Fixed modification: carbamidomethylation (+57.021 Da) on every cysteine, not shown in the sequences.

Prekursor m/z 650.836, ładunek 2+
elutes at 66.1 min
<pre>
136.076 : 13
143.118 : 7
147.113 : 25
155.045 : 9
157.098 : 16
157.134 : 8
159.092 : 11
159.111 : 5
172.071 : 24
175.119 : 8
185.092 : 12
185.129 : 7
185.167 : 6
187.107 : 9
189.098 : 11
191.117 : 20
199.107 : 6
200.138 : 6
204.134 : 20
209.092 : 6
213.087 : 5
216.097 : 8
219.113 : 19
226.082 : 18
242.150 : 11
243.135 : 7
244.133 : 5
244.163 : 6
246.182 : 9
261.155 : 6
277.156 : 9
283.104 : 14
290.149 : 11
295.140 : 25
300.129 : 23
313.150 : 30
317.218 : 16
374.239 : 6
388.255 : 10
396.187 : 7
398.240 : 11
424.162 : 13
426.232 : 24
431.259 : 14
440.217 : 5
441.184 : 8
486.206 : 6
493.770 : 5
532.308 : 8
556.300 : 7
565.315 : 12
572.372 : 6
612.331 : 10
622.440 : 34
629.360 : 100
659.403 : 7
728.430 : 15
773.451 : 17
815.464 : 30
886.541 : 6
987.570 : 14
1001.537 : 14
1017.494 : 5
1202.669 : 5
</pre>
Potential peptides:
1. GNQWSVPTNIGK (confidence 99%)
Chemical formula: C57H89N17O18; Intensity explained: 52%; Cleavages seen: 10 of 11; Source protein: Uncharacterized protein (Rmet_5469, Q1LBZ8); Protein's organism: Cupriavidus metallidurans; Order taken from the database: G1-N2
Peak labels: 147.113 y1+, 155.045 b2-NH3+, 159.092 imm. W, 172.071 b2+, 187.107 y2-NH3+, 199.107 int(PT), 204.134 y2+, 216.097 int(TN), 283.104 b3-NH3+, 295.140 int(PTN-H2O), 300.129 b3+, 313.150 int(PTN), 317.218 y3+, 426.232 int(PTNI), 431.259 y4+, 486.206 b4+, 532.308 y5+, 556.300 y10-H2O++, 612.331 y6-NH3+, 629.360 y6+, 728.430 y7+, 815.464 y8+, 1001.537 y9+

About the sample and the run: organism=Cupriavidus metallidurans CH34. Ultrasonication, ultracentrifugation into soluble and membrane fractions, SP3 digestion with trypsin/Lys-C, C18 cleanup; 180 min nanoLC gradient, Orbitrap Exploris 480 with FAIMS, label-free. Sample conditions: medium: Tris-buffered mineral salt medium with sodium gluconate. Digestion was done with trypsin. Note that the data were acquired on Orbitrap Exploris 480 with HCD fragmentation.